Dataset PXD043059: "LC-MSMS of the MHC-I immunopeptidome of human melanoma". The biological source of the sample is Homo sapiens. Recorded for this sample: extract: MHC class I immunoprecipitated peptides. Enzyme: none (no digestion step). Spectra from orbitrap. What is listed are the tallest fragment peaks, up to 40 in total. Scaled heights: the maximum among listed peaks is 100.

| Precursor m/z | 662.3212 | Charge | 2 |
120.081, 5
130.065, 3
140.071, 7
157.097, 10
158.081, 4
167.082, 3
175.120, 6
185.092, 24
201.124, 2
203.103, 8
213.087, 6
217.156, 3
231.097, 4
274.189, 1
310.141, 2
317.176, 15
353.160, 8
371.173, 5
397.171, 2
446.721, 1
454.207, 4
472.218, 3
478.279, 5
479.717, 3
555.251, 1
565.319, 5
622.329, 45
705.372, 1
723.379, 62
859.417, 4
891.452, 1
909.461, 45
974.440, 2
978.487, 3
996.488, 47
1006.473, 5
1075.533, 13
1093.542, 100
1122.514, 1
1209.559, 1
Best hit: ETPSWTGSGFVR
Assignment confidence: 0.99
Mods: none; Mass error: +1.8 ppm; Protein: Laminin subunit beta-2 (LAMB2, P55268); Position in protein: 590-601; Taxon: Homo sapiens; Observed mass: 1322.628 Da; Residues the ladder does not order: E1-T2, G9-F10
Peak labels:
mz,ion
120.081,F immonium
157.097,internal-PS-CO
167.082,internal-PS-H2O
175.120,y1
185.092,internal-PS
203.103,a2
213.087,b2-H2O
231.097,b2
274.189,y2
310.141,b3-H2O
353.160,internal-PSW-H2O
371.173,internal-PSW
397.171,b4-H2O
446.721,y8-NH3++
472.218,internal-TPSW
478.279,y4
565.319,y5
622.329,y6
705.372,y7-H2O
723.379,y7
891.452,y8-H2O
909.461,y8
978.487,y9-H2O
996.488,y9
1075.533,y10-H2O
1093.542,y10